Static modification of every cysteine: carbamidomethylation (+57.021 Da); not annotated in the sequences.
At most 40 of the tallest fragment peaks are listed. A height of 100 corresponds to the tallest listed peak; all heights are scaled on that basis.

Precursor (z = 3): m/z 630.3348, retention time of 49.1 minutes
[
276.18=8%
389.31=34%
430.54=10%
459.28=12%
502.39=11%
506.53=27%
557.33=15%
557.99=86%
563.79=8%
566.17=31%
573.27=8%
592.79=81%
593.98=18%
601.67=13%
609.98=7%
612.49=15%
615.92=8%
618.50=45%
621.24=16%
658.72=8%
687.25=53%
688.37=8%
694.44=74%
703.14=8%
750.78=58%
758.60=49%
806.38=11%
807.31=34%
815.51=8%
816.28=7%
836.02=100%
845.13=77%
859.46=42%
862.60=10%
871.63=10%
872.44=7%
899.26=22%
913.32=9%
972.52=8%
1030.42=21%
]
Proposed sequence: VTPEEM[Oxidation]LTLTANALLEK
Posterior probability: 99%
Elemental formula: C82H141N19O29S | Monoisotopic mass: 1887.9863 Da | Error: -2.0 ppm | Share of listed intensity explained: 61% | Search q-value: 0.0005 | Source protein: ABC transporter substrate-binding protein (FXB42_10660, A0A5D0WLT4) | Species: Acetobacterium wieringae | Precursor neutral mass: 1887.983 Da | Order taken from the database: V1-T2, P3-M6, L7-T8, E16-K17
Peak assignments: y2+ = 276.18 | y3+ = 389.31 | y4+ = 502.39 | y5+ = 573.27 | y6+ = 687.25 | y7+ = 758.60 | y8+ = 859.46 | y8++ = 430.54 | y9+ = 972.52 | y15++ = 845.13 | b6+ = 703.14 | b8++ = 459.28 | b9+ = 1030.42 | b10++ = 566.17 | b11++ = 601.67 | b13++ = 694.44 | b14++ = 750.78 | b15++ = 807.31 | b10-H2O++ = 557.33 | b11-H2O++ = 592.79 | b12++ or y12-H2O++ = 658.72 | y6+ M+1 = 688.37

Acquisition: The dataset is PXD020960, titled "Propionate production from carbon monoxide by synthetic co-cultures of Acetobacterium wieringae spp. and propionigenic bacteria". Organisms in this study: Acetobacterium wieringae and Anaerotignum neopropionicum DSM 3847. Sample conditions: strain: Acetobacterium wieringae strain JM + Anaerotignum neopropionicum DSM 3847; material: cell pellet; treatment: carbon monoxide with 20 mM acetate; medium: basal medium with 1 mM formate, 0.1 g/L yeast extract, 20 mM acetate, CO/N2/CO2 (50:30:20) headspace; time: day 15; extract: SDS lysate, in-gel trypsin digest; fraction: gel slice 3. Enzyme used for proteolysis: trypsin. These are CID spectra acquired on LTQ Orbitrap. MS2 resolution: low (0.5 m/z tolerance).